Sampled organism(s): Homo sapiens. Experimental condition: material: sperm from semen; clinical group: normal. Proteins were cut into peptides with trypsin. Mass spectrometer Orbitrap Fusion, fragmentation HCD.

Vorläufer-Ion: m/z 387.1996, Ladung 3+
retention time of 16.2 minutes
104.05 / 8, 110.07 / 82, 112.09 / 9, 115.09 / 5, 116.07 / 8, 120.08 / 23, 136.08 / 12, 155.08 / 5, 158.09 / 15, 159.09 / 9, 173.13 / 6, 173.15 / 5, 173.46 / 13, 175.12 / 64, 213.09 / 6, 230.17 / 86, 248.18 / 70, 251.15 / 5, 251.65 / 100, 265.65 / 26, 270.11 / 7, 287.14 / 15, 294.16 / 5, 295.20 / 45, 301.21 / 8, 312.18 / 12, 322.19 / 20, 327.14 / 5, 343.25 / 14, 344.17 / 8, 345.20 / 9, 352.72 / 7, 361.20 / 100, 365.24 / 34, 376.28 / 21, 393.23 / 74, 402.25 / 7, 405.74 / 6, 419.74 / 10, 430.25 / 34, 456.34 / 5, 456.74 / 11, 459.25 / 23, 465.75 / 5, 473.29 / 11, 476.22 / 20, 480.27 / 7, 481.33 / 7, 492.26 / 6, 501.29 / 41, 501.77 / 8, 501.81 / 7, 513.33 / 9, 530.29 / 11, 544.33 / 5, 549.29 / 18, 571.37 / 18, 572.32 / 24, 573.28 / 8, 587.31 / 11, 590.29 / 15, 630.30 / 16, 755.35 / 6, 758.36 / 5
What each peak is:
ion	m/z
y1	175.12
y2	361.20
y3	476.22
y4	573.28
y4++	287.14
y5	630.30
b1	393.23
b2	530.29
b2++	265.65
b3	587.31
b3++	294.16
y1-NH3	158.09
y2-NH3	344.17
a1	365.24
GPD internal	270.11
Imm-H	110.07
Imm-R-NH3	112.09
Imm-Y	136.08
Imm-W	159.09
cleaved tag	230.17
Match: (+229.16)-YHGPDWR (99%)
Modifications: a TMT 6/10/11-plex tag on the N-terminus
Molecular formula: C51[13C]4H75N14[15N]O13
Calculated mass: 1158.5773 Da
Bonds covered: 6 of 6
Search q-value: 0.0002
Source protein: Anthrax toxin receptor-like (ANTXRL, A6NF34)
Position in protein: 32-38
Organism: Homo sapiens
Observed mass: 1158.577 Da
Stretches of unproven order: none